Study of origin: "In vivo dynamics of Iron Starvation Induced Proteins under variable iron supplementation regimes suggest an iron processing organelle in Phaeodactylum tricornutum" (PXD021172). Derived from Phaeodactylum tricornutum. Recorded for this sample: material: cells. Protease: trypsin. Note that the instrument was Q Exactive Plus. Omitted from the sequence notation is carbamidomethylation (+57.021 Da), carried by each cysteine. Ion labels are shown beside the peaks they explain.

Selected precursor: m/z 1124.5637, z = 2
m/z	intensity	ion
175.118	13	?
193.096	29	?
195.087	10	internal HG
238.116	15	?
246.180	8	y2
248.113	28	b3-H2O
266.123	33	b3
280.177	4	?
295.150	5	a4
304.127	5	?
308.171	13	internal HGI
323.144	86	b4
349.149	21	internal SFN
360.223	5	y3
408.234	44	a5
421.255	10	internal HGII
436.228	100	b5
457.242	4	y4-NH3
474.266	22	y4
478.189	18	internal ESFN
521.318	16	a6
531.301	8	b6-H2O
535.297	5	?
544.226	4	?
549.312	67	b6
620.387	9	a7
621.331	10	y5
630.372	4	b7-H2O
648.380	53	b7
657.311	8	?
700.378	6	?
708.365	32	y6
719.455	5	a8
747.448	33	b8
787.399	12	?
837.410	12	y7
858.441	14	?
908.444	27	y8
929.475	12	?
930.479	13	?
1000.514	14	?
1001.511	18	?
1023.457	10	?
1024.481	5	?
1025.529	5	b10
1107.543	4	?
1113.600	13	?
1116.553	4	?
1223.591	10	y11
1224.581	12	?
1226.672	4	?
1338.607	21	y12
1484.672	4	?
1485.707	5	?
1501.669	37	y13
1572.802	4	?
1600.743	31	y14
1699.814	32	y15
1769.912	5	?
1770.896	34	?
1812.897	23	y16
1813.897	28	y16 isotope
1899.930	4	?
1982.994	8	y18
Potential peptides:
- GAHGIIVVYDVTDAESFNNVK (prob. 99%)
Calculated monoisotopic mass: 2247.1172 Da | Cleavages seen: 15 of 20 | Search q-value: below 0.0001 | Protein's organism: Phaeodactylum tricornutum | Precursor neutral mass: 2247.113 Da | Residues the ladder does not order: G1-H3, V11-D13, V20-K21